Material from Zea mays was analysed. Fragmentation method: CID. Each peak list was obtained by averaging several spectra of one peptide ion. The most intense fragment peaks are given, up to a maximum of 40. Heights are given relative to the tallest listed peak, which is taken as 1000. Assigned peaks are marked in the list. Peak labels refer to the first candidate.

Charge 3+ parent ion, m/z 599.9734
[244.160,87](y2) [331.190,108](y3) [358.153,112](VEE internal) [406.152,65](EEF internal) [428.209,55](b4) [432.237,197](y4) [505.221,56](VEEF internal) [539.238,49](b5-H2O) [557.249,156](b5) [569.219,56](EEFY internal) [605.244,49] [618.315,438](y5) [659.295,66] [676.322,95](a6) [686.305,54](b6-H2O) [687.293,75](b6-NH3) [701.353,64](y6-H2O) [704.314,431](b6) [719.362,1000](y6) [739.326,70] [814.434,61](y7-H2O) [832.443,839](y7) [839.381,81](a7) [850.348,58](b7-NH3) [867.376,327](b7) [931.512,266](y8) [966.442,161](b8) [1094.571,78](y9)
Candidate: AQVEEFYVITWTSPK
Match probability: 0.99
Modifications: none
Explained intensity: 96%
Bonds covered: 10 of 14
Order taken from the database: A1-E4, P14-K15